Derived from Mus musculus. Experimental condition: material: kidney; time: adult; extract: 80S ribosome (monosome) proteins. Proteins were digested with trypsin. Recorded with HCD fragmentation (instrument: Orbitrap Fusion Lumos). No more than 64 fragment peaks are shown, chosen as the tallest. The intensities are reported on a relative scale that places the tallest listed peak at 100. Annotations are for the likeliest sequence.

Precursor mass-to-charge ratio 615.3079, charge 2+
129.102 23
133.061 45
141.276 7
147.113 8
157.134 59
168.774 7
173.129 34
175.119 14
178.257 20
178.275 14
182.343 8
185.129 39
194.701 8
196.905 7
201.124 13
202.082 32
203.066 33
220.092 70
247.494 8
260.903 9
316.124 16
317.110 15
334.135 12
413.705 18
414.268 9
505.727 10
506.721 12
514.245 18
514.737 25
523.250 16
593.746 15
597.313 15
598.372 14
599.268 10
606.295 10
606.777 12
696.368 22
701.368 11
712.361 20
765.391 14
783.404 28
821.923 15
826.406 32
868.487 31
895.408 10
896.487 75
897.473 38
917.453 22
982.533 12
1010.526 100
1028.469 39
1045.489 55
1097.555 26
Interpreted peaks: 133.061 (y1), 157.134 (a2), 173.129 (internal-SL-CO), 185.129 (b2), 201.124 (internal-SL), 202.082 (y2-H2O), 203.066 (y2-NH3), 220.092 (y2), 316.124 (y3-H2O), 317.110 (y3-NH3), 334.135 (y3), 514.245 (y9-H2O²⁺), 514.737 (y9-NH3²⁺), 523.250 (y9²⁺), 696.368 (b6), 712.361 (internal-PREESL), 765.391 (b7-H2O), 783.404 (b7), 868.487 (a8), 896.487 (b8), 982.533 (a9), 1010.526 (b9), 1028.469 (y9-NH3), 1045.489 (y9), 1097.555 (b10)
Candidate sequences:
1) LAPREESLNSN | 0.99
Monoisotopic mass: 1228.6048 Da | Explained intensity: 69% | Bond coverage: 6 of 10 | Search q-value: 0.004 | Protein match: Ribosome quality control complex subunit NEMF (Nemf, Q8CCP0) | Position in protein: 785-795 | Species: Mus musculus | Measured neutral mass: 1228.601 Da | Residues whose order the peaks leave open: L1-A2, P3-E6